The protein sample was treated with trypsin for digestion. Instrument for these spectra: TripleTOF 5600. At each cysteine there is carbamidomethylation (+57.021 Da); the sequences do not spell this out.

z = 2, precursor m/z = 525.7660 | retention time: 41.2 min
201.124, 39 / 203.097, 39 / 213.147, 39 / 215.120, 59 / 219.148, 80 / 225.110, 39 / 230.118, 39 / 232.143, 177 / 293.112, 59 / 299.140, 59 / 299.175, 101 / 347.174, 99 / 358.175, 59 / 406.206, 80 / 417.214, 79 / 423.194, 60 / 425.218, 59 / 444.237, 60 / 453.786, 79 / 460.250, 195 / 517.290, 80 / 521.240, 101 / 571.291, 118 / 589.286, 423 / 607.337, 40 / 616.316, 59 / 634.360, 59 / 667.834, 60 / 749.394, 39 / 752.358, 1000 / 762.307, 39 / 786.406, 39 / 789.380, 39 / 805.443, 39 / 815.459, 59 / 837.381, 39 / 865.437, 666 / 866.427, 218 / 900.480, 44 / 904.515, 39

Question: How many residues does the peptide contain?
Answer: 9 amino acid residues.

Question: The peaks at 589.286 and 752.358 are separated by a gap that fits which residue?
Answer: They sit 163.072 apart, and that matches tyrosine (Y) (residue mass 163.063).

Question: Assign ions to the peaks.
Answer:
* 232.143 = y_2
* 293.112 = YE internal
* 299.175 = b_3
* 347.174 = y_3
* 460.250 = y_4
* 571.291 = y_5-H2O
* 589.286 = y_5
* 752.358 = y_6
* 865.437 = y_7

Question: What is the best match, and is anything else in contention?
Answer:
1. GQLYELDGR, probability 0.99